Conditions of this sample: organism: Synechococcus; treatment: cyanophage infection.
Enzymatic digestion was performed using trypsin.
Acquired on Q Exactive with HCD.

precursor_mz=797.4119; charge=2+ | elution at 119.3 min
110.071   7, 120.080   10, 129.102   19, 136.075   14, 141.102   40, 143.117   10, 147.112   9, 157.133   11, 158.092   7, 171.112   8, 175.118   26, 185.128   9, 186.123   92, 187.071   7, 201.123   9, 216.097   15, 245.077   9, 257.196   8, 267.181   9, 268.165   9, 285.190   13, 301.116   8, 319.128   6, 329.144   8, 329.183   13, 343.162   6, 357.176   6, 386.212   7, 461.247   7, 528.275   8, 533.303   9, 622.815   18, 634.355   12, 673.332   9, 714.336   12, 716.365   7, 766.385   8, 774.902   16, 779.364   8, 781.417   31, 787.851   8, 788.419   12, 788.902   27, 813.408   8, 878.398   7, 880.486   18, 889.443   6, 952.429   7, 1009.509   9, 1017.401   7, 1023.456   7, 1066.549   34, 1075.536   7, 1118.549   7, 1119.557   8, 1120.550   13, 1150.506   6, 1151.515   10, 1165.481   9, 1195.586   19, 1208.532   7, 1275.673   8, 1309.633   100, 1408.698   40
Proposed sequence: K(+57.02)VNEGEVFTGSITR (confidence 0.65) or (+57.02)-KVNEGEVFTGSITR (confidence 0.25)
Measured neutral mass: 1592.809 Da
Fragment matches (first sequence): 120.080: F immonium, 158.092: y(1)-NH3, 175.118: y(1), 187.071: EG internal, 201.123: SI internal, 257.196: a(2), 267.181: b(2)-H2O, 268.165: b(2)-NH3, 285.190: b(2), 343.162: VNE internal, 528.275: b(4), 533.303: y(5), 634.355: y(6), 714.336: b(6), 781.417: y(7), 788.902: precursor-NH3++, 813.408: b(7), 880.486: y(8), 1066.549: y(10), 1118.549: b(10), 1119.557: b(10) isotope, 1195.586: y(11), 1309.633: y(12), 1408.698: y(13)